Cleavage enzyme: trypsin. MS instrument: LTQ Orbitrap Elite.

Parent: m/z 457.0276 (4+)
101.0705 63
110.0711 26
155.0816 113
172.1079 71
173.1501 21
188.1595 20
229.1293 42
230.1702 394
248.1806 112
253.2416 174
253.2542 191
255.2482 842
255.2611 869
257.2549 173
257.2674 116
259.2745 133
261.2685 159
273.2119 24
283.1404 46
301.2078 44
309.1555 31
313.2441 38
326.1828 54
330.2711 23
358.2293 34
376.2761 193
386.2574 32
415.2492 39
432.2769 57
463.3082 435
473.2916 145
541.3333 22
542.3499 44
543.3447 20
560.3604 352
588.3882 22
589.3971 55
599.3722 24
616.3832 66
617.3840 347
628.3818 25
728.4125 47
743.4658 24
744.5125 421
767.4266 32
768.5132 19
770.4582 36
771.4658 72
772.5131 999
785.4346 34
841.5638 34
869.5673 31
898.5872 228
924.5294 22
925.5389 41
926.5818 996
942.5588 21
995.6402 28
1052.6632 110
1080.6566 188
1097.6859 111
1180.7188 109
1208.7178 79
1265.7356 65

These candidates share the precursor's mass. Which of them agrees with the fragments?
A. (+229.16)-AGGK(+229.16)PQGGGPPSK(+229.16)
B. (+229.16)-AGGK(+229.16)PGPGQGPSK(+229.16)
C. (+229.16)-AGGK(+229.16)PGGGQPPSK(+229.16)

B, peptide (+229.16)-AGGK(+229.16)PGPGQGPSK(+229.16).

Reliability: 99%
Fragment assignments: 772.5131 = b4 | 926.5818 = b6 | 463.3082 = y2 | 744.5125 = a4 | 230.1702 = intact tag | 560.3604 = y3 | 617.3840 = y4 | 898.5872 = a6 | 376.2761 = y1 | 1080.6566 = b8 | 155.0816 = int(PG) | 1052.6632 = a8 | 1180.7188 = a9 | 1208.7178 = b9 | 1265.7356 = b10 | 101.0705 = immonium Q | 728.4125 = y5-NH3 | 283.1404 = int(PGQ) | 301.2078 = b1 | 542.3499 = y3-H2O | 415.2492 = b3 | 785.4346 = y6-NH3 | 841.5638 = a5 | 358.2293 = b2 | 309.1555 = int(PGPG) | 869.5673 = b5 | 599.3722 = y4-H2O | 273.2119 = a1